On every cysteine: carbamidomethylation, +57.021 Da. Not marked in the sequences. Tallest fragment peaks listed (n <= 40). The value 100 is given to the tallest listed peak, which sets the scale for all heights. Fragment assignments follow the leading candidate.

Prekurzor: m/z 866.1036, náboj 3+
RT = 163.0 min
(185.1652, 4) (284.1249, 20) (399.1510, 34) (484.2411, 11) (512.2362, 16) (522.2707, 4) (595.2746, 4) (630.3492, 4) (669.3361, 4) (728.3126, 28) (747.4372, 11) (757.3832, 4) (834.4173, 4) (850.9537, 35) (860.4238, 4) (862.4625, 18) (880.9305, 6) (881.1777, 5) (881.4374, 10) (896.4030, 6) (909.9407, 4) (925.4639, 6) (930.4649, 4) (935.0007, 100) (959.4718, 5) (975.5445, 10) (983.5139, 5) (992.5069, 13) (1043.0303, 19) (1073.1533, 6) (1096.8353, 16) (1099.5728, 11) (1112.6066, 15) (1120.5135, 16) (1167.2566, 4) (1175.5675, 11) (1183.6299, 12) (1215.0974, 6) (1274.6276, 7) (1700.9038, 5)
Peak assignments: 284.1249 (b3+), 399.1510 (b4+), 484.2411 (a5+), 512.2362 (b5+), 595.2746 (b6-H2O+), 728.3126 (b7+), 747.4372 (y7+), 850.9537 (y16++), 860.4238 (parent-NH3+++), 862.4625 (y8+), 896.4030 (b9+), 935.0007 (y18++), 975.5445 (y9+), 983.5139 (y19-H2O++), 992.5069 (y19++), 1043.0303 (y20++), 1099.5728 (y21++), 1112.6066 (y10+), 1183.6299 (y11+), 1700.9038 (y16+)
Peptide call: PADDLTDPAPATTFAHLDATTVLSR [probable]
Calculated mass: 2595.2817 Da
Precursor mass error: +2.8 ppm
Intensity explained: 74%
Backbone bonds with an ion: 11 of 24
Organism: Mus musculus
Measured neutral mass: 2595.289 Da
Cleavage: one end was not made by the enzyme
Residues whose order the peaks leave open: P1-D3, P8-A9, P10-F14, A19-R25

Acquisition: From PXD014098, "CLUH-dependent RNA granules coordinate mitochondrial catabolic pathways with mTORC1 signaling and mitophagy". The specimen is from Mus musculus. The sample: material: primary hepatocytes; genotype: liver-specific Cluh knockout. Proteolysis: trypsin. How were the spectra acquired? On Q Exactive, using HCD.